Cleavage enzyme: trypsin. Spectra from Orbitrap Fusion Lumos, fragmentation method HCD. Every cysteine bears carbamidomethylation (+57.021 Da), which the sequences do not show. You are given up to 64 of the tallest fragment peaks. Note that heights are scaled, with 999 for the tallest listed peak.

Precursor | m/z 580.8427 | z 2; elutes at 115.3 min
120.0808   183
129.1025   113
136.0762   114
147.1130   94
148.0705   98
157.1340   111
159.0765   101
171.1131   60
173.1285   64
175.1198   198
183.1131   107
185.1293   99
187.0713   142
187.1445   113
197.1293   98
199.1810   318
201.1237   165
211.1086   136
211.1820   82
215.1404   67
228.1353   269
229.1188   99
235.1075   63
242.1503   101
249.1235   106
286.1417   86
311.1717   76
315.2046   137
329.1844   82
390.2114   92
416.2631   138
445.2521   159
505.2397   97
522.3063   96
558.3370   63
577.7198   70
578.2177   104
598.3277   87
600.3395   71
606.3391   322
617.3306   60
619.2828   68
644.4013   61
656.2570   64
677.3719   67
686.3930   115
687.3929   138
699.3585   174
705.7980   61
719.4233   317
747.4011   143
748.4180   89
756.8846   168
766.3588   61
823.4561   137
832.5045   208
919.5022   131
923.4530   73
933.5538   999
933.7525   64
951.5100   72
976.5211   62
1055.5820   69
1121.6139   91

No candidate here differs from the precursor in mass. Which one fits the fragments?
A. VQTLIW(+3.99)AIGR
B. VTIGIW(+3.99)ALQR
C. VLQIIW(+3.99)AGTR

Choose A, VQTLIW(+3.99)AIGR.

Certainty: fairly confident
Explained peaks: y8 = 933.5538 | y5 = 606.3391 | y6 = 719.4233 | b2 = 228.1353 | y7 = 832.5045 | y1 = 175.1198 | y4 = 416.2631 | b2-NH3 = 211.1086 | internal AIG = 242.1503 | y9-H2O 2+ = 522.3063 | b3 = 329.1844 | b3-H2O = 311.1717